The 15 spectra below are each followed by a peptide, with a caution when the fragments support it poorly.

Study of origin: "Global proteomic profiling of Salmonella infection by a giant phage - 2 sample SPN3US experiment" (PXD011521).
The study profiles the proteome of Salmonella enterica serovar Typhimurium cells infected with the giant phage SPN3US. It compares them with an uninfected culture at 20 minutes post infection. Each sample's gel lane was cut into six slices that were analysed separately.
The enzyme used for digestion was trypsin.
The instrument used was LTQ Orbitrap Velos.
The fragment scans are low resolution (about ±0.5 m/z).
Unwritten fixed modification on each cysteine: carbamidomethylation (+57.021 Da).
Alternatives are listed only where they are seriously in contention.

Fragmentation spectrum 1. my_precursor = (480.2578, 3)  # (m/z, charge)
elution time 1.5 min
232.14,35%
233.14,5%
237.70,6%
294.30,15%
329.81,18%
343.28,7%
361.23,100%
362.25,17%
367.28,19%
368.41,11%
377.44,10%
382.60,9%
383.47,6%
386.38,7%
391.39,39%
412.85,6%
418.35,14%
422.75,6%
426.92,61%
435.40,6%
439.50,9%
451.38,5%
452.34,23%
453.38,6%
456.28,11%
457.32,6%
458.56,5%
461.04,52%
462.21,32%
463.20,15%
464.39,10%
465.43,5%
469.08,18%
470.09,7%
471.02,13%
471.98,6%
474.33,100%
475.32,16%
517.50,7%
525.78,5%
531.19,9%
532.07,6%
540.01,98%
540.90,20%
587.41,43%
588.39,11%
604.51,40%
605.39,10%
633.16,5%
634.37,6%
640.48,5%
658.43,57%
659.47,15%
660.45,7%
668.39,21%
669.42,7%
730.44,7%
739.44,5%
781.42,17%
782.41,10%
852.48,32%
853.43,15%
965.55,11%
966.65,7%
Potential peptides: {"GNT[-18.0106]GENLLALLEGR": "fair", "GNTGE[-18.0106]NLLALLEGR": "speculative"}
Too few site-determining ions to place the modification firmly.
Measured neutral mass: 1437.752 Da
Fragment assignments, assuming the first: y2 232.14, y3 361.23, y4 474.33, y4(2+) 237.70, y5 587.41, y6 658.43, y6(2+) 329.81, y7(2+) 386.38, y12(2+) 634.37, b7 668.39, b8 781.42, b8(2+) 391.39, b9 852.48, b9(2+) 426.92, b10 965.55, b11(2+) 540.01, b12(2+) 604.51, y3-H2O 343.28, y4-H2O 456.28, y6-H2O 640.48, y7-H2O(2+) 377.44, y5(2+) or b4-H2O 294.30, y3 13C 362.25, y4 13C 475.32, y5 13C 588.39, y6 13C 659.47, b7 13C 669.42, b8 13C 782.41, b9 13C 853.43, b10 13C 966.65

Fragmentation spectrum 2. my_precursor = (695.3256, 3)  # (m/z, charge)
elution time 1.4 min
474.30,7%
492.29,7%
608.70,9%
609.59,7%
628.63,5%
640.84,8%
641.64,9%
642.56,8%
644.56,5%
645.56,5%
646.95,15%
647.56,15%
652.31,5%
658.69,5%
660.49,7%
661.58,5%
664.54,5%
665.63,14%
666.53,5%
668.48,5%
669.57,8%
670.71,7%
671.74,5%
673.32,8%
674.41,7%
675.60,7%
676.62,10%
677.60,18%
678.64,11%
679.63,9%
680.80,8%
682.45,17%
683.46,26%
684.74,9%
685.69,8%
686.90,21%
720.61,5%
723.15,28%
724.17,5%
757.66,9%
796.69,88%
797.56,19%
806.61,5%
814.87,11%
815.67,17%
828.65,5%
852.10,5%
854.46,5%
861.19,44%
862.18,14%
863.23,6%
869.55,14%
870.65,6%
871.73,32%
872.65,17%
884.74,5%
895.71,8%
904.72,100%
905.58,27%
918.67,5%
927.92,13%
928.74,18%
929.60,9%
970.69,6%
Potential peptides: {"SGMSEFDIN[+0.9840]IAYLTATGHR": "tentative", "SGMSEFDIN[+0.9840]LAYLTATGHR": "tentative"}
Mass alone cannot separate the I and L versions.
Measured neutral mass: 2082.955 Da
Fragment assignments, assuming the first: y14(2+) 796.69, y15(2+) 861.19, y16(2+) 904.72, y17(2+) 970.69, y17(3+) 647.56, b12(2+) or y12(2+) 665.63

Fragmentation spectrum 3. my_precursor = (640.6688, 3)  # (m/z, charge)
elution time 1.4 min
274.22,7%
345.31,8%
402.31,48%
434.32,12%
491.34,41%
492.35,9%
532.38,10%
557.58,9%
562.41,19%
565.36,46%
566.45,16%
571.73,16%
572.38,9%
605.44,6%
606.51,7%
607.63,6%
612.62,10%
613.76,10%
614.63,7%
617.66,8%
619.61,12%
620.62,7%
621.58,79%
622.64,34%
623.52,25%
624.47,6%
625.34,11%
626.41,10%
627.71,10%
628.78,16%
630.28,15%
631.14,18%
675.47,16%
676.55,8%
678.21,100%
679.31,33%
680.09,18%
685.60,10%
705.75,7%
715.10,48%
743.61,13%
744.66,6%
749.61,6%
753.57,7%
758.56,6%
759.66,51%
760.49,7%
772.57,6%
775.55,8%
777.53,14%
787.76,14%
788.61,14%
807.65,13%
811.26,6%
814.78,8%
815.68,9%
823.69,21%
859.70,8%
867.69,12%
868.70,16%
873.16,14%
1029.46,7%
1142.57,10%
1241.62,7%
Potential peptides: {"LATQNEWEGLVIYGAVR with an M+1 precursor": "firm"}
Calculated mass: 1917.9949 Da | Measured neutral mass: 1918.985 Da (M+1 peak)
Fragment assignments: y2 274.22, y3 345.31, y4 402.31, y5 565.36, y7 777.53, y13(2+) 753.57, b9 1029.46, b10 1142.57, b10(2+) 571.73, b11 1241.62, b11(2+) 621.58, b13(2+) 759.66, b14(2+) 787.76, b15(2+) 823.69, b16(2+) 873.16, b11-H2O(2+) 612.62, b12(2+) or y6 678.21, y5 13C 566.45

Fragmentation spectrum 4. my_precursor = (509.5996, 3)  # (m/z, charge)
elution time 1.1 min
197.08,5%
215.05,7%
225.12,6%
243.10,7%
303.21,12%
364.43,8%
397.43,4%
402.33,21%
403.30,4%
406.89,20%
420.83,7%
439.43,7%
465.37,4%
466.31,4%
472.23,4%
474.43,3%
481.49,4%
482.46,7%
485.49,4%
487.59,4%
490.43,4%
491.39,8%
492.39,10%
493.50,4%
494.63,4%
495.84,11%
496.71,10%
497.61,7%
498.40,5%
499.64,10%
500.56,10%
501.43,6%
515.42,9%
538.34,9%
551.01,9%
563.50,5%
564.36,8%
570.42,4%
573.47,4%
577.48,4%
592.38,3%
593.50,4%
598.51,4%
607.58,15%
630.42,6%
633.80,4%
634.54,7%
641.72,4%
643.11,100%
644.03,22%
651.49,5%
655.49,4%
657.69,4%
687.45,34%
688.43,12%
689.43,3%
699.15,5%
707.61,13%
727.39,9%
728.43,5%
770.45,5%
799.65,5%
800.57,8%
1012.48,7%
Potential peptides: {"[+42.0106]-AEAIHYIGDLVQR": "fair"}
Measured neutral mass: 1525.777 Da
Fragment assignments: y2 303.21, y3 402.33, y4 515.42, y5 630.42, y6 687.45, y7 800.57, y8(2+) 482.46, y9(2+) 551.01, y10(2+) 607.58, y11(2+) 643.11, y12(2+) 707.61, b2 243.10, b5 564.36, b6 727.39, b6(2+) 364.43, b7(2+) 420.83, b9 1012.48, b10(2+) 563.50, b2-H2O 225.12, y3 13C 403.30, y6 13C 688.43, b6 13C 728.43

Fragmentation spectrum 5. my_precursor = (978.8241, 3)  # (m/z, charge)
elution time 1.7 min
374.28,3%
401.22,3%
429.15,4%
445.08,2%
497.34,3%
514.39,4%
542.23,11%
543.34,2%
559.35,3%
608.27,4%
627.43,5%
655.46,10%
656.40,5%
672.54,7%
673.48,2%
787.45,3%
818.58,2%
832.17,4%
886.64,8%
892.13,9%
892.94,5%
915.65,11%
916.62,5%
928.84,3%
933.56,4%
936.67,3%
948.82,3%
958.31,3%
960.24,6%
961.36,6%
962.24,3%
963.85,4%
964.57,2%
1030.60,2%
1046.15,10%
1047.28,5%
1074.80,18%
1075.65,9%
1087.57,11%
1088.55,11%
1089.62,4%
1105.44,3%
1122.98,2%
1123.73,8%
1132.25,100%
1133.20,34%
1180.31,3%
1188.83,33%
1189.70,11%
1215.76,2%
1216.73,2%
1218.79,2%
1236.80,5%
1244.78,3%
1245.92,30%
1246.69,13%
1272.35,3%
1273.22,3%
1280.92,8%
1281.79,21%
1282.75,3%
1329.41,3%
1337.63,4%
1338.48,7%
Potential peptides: {"FLLANLN[+0.9840]GFNPATDMVKPEEMVVLDR": "good"}
Calculated mass: 2933.4667 Da | Measured neutral mass: 2933.450 Da
Fragment assignments: y9 1087.57, y10 1215.76, y18(2+) 1046.15, y19(2+) 1074.80, y20(2+) 1132.25, y21(2+) 1188.83, y22(2+) 1245.92, y23(2+) 1280.92, y24(2+) 1337.63, y24(3+) 892.13, b3 374.28, b5 559.35, b6 672.54, b7 787.45, b10 1105.44, b5-NH3 542.23, b6-NH3 655.46, b10-NH3 1088.55, y16(2+) or b17-H2O(2+) 915.65, b5-NH3 13C 543.34, b6-NH3 13C 656.40, b6 13C 673.48, b10-NH3 13C 1089.62

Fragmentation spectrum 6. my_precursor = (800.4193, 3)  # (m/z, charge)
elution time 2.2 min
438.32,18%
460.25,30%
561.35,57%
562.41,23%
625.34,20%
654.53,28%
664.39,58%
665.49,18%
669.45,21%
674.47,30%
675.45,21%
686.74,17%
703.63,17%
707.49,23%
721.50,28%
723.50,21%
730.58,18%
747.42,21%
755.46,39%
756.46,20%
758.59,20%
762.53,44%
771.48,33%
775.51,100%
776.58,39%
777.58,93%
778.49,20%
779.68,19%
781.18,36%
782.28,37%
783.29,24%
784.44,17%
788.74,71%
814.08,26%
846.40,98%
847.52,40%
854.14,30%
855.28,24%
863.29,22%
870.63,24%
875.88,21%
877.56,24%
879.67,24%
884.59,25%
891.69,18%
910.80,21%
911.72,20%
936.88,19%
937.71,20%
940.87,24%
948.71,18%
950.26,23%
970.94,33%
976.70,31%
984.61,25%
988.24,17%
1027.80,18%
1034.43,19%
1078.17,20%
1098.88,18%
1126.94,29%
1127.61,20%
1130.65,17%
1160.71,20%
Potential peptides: {"ANEVDLLEE[+14.0157]ELGNLATLTDVVK": "speculative", "ANEVDLLEEE[+14.0157]LGNLATLTDVVK": "speculative"}
Too few site-determining ions to place the modification firmly.
Measured neutral mass: 2398.236 Da
Fragment assignments, assuming the first: y4 460.25, y5 561.35, y6 674.47, y7 775.51, y8 846.40, y11 1130.65, y14(2+) 758.59, y16(2+) 879.67, b7 755.46, b14(2+) 777.58, b18(2+) 970.94, b6-NH3 625.34, y5 13C 562.41, b7 13C 756.46, y7 13C 776.58, y8 13C 847.52

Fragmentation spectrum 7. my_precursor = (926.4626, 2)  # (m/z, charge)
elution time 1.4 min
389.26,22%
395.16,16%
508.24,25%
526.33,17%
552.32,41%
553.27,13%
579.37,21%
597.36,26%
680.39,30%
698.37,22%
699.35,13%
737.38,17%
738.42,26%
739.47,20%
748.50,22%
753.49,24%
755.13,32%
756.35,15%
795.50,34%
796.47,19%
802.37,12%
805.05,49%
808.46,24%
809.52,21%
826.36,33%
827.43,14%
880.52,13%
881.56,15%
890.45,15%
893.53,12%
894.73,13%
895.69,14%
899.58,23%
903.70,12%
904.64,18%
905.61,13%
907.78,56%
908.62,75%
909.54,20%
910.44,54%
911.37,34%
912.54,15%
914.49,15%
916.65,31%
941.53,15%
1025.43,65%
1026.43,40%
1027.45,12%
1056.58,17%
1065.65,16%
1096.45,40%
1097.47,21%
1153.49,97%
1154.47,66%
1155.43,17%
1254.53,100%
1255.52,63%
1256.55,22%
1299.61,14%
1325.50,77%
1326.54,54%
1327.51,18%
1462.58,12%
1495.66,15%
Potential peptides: {"ELLGLATGADN[+0.9840]GWYTLR with an M+1 precursor": "good"}
Calculated mass: 1849.9210 Da | Measured neutral mass: 1850.911 Da (M+1 peak)
Fragment assignments: y3 389.26, y4 552.32, y5 738.42, y6 795.50, y7 910.44, y8 1025.43, y9 1096.45, y10 1153.49, y11 1254.53, y12 1325.50, y14 1495.66, y14(2+) 748.50, y15(2+) 805.05, b5 526.33, b6 597.36, b7 698.37, b9 826.36, b10 941.53, b11 1056.58, b13 1299.61, b14 1462.58, b4-H2O 395.16, b5-H2O 508.24, b6-H2O 579.37, b7-H2O 680.39, b8-H2O 737.38, b9-H2O 808.46, precursor-H2O(2+) 916.65, y4 13C 553.27, b7 13C 699.35, y6 13C 796.47, b9 13C 827.43, y7 13C 911.37, y8 13C 1026.43, y9 13C 1097.47, y10 13C 1154.47, y11 13C 1255.52, y12 13C 1326.54

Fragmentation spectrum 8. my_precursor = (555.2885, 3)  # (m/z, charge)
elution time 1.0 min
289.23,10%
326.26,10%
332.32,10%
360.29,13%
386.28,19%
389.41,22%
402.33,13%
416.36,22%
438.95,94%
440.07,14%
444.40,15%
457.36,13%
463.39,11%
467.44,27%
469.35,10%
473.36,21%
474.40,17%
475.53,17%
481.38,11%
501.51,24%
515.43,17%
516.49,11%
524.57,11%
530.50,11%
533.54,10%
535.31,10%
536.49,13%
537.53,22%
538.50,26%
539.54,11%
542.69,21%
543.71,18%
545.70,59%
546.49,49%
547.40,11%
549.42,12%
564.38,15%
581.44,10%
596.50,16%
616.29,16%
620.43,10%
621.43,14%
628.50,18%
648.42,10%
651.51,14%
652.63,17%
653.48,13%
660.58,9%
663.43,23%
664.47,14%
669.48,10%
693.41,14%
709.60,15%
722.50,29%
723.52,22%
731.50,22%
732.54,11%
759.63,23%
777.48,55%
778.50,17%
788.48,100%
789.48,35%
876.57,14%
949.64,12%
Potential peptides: {"HPSEIVNVGDE[+14.0157]INVK": "good"}
Calculated mass: 1662.8577 Da | Measured neutral mass: 1662.844 Da
Fragment assignments: y3 360.29, y4 473.36, y6 731.50, y7 788.48, y8(2+) 444.40, y9(2+) 501.51, b5 564.38, b6 663.43, b6(2+) 332.32, b7 777.48, b7(2+) 389.41, b8 876.57, b8(2+) 438.95, b9(2+) 467.44, b11(2+) 596.50, b14(2+) 759.63, y6 13C 732.54, b7 13C 778.50, y7 13C 789.48

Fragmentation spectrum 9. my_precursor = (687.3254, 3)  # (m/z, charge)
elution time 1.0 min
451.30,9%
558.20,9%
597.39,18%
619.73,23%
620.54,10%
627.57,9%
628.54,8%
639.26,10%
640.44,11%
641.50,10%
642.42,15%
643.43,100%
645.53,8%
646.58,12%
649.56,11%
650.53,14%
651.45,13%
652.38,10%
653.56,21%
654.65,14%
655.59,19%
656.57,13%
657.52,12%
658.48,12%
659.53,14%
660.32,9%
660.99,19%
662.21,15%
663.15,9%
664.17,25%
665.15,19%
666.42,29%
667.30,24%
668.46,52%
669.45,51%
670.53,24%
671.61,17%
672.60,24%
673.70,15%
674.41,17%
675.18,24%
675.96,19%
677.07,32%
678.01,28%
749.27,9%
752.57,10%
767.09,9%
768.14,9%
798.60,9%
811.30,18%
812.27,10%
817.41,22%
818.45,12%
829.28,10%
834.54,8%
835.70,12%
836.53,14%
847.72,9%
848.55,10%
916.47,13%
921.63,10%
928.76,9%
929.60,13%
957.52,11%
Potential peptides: {"TTGEHEVN[+0.9840]FQVHSEVFAK": "tentative", "TTGEHEVNFQ[+0.9840]VHSEVFAK": "tentative"}
Too few site-determining ions to place the modification firmly.
Measured neutral mass: 2058.954 Da
Fragment assignments, assuming the first: y7 817.41, y8 916.47, y13(2+) 768.14, y14(2+) 836.53, y16(2+) 929.60, b15(2+) 848.55, b17(2+) 957.52, y7 13C 818.45

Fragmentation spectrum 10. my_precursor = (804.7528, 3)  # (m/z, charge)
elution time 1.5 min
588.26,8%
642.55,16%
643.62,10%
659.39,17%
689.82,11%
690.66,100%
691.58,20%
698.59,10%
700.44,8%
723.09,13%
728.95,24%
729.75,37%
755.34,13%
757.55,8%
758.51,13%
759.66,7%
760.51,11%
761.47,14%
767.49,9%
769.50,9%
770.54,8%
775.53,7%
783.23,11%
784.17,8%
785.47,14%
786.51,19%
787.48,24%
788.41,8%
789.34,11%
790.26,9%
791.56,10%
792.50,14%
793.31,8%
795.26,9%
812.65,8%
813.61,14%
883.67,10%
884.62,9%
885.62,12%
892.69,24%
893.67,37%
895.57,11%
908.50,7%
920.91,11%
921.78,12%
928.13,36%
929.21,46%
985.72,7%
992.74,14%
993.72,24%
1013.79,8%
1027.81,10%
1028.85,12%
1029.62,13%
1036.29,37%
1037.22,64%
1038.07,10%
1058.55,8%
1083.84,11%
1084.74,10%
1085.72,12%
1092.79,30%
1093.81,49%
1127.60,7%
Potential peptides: {"LLLSEACP[+15.9949]LILDYHVALDNAR": "fair"}
Measured neutral mass: 2411.237 Da
Fragment assignments: y5 588.26, y6 659.39, y7 758.51, y8 895.57, y9 1058.55, y12(2+) 700.44, y14(2+) 813.61, y15(2+) 893.67, y16(2+) 929.21, y17(2+) 993.72, y18(2+) 1037.22, y19(2+) 1093.81, y19(3+) 729.75, b7 787.48, b7 13C 788.41

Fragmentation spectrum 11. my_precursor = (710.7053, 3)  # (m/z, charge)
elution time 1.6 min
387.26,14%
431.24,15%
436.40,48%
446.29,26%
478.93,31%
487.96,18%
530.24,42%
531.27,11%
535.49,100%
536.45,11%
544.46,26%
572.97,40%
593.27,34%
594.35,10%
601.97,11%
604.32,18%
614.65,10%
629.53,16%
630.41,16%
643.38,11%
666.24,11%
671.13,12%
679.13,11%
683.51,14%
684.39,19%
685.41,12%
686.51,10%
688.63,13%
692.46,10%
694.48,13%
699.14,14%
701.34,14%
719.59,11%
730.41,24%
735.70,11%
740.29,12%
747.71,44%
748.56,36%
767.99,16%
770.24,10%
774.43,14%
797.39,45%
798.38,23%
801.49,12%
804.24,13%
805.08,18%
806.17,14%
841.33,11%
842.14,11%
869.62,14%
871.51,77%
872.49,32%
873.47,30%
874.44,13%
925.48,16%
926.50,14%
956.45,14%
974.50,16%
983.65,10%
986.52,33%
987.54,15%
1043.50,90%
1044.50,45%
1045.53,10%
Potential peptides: {"[+26.0157]-EGAFVPFVTLGDPGIEQSLK": "good"}
Calculated mass: 2129.1045 Da | Measured neutral mass: 2129.094 Da
Fragment assignments: y5 604.32, y7 774.43, y8 871.51, y8(2+) 436.40, y9 986.52, y10 1043.50, y12(2+) 629.53, b4 431.24, b5 530.24, b9 974.50, b10(2+) 544.46, b11(2+) 572.97, b9-H2O 956.45, b10-H2O(2+) 535.49, y13(2+) or b13(2+) 679.13, b5 13C 531.27, y8 13C 872.49, y9 13C 987.54, y10 13C 1044.50

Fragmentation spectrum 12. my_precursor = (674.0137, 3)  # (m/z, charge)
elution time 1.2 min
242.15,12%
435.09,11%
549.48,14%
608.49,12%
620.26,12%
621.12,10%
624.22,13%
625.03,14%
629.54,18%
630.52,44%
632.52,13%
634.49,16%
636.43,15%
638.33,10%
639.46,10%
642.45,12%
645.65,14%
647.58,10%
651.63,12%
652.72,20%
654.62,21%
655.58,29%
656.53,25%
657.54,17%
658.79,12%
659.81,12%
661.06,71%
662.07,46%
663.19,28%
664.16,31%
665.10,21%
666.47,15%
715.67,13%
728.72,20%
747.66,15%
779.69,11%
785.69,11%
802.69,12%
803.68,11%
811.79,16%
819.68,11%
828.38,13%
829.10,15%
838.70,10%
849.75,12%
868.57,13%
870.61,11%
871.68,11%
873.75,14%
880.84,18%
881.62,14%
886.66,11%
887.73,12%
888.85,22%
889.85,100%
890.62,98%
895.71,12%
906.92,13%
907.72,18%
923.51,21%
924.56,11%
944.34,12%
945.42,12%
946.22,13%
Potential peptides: {"IQGVETELKVPFNEAW[+31.9898]K": "fair"}
Measured neutral mass: 2019.019 Da
Fragment assignments: y7 923.51, y10(2+) 632.52, y12(2+) 747.66, y15(2+) 889.85, b2 242.15, b10(2+) 549.48, b13(2+) 728.72, b15(2+) 828.38, y7 13C 924.56

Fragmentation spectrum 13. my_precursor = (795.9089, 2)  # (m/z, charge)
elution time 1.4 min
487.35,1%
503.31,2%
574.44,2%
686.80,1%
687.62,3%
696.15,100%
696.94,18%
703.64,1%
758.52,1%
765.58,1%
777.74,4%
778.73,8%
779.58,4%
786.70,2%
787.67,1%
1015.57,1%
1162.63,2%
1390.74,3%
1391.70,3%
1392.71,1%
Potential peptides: {"TVPMFNE[+14.0157]ALAELNK": "good"}
Calculated mass: 1589.8123 Da | Measured neutral mass: 1589.803 Da
Fragment assignments: y4 503.31, y5 574.44, y12 1390.74, y12(2+) 696.15, y12 13C 1391.70

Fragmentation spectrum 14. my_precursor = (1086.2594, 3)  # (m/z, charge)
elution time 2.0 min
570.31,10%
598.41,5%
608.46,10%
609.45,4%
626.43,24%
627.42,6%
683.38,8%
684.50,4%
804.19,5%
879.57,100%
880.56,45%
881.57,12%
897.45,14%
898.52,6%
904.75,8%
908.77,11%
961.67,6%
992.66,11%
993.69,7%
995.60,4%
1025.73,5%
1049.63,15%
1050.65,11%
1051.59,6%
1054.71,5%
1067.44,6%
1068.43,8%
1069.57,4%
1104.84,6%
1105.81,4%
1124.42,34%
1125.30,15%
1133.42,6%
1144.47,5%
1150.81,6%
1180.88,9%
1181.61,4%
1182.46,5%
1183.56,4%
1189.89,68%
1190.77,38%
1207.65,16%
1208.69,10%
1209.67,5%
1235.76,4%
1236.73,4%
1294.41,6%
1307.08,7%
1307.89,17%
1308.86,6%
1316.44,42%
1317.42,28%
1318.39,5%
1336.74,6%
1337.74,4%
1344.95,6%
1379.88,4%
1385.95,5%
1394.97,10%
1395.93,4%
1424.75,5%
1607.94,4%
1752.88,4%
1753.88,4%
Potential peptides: none found
Measured neutral mass: 3255.756 Da

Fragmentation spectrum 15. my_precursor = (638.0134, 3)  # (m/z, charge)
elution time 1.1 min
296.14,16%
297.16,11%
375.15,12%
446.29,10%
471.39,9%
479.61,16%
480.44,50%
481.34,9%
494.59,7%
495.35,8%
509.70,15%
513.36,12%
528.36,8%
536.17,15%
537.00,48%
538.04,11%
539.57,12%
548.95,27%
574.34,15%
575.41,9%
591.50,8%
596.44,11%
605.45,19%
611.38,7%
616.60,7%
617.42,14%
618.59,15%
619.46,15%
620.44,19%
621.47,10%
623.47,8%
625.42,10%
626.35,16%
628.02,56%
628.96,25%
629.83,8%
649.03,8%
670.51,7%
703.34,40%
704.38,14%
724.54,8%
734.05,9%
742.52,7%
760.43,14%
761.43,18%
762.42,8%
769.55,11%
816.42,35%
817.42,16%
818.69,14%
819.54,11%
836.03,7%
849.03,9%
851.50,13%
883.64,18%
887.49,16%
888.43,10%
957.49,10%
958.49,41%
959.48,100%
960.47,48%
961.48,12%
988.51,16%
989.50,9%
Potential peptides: {"LKQPAN[+0.9840]ATVTAIEQAVEK": "tentative", "LKQ[+0.9840]PANATVTAIEQAVEK": "tentative"}
Too few site-determining ions to place the modification firmly.
Measured neutral mass: 1911.018 Da
Fragment assignments, assuming the first: y3 375.15, y4 446.29, y5 574.34, y6 703.34, y7 816.42, y8 887.49, y9 988.51, y9(2+) 494.59, y16(2+) 836.03, b10(2+) 513.36, b11(2+) 548.95, b12(2+) 605.45, b14(2+) 734.05, b15(2+) 769.55, b17(2+) 883.64, b12-H2O(2+) 596.44, b15-H2O(2+) 760.43, y6 13C 704.38, y7 13C 817.42, y8 13C 888.43, y9 13C 989.50